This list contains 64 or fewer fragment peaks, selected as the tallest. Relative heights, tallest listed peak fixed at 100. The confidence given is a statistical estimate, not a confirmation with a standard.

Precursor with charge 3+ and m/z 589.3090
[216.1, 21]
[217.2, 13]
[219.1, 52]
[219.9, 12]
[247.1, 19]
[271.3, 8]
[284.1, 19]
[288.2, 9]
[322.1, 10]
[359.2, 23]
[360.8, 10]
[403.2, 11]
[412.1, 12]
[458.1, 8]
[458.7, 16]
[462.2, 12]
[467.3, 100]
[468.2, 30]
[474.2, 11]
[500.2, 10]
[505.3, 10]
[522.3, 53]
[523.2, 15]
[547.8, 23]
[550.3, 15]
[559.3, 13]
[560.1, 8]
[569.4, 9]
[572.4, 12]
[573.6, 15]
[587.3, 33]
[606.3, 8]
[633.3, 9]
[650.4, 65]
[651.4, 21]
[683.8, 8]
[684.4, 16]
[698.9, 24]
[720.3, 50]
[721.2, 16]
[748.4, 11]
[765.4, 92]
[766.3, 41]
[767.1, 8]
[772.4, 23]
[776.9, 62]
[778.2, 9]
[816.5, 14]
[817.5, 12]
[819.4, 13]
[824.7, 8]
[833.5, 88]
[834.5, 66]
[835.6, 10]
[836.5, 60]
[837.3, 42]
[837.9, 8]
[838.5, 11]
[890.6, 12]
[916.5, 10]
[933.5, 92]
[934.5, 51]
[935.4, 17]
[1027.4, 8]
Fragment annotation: y2 +LR at 288.2, y3 +A at 359.2, y4 +Y at 522.3, y5 +Q at 650.4, y6 +D at 765.4, y7 +A at 836.5, y8 +P at 933.5, y8(2+) at 467.3, b2 +FV at 247.1, b4 +SK at 462.2, b6 +EE at 720.3, b6(2+) at 360.8, b7 +I at 833.5, b10(2+) +PAD at 559.3, y2-17 at 271.3, y7-17 at 819.4, y8-17 at 916.5, y8-18(2+) at 458.1, a2 at 219.1, y4 M+1 at 523.2, y5 M+1 at 651.4, b6 M+1 at 721.2, y6 M+1 at 766.3, y8 M+1 at 934.5
Plausible peptides:
- FVSKEEIPADQYALR | 99%
Molecular formula: C80H124N20O25
Mass error: +0.3 ppm
Share of listed intensity explained: 58%
Bond coverage: 10 of 14
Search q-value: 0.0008
Precursor neutral mass: 1764.905 Da
Termini: one end was not made by the enzyme
Residues whose order the peaks leave open: F1-V2, S3-K4, L14-R15

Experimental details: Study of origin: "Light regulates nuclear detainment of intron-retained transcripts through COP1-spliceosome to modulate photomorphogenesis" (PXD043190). The biological material was derived from Arabidopsis thaliana. Recorded for this sample: genotype: DCS5 overexpression (YFP tag); treatment: immunoprecipitation bait DCS5 (YFP tag). Protein digestion was performed with trypsin. Which instrument and fragmentation? Orbitrap Fusion and HCD. Fragment m/z values are accurate only to about 0.5.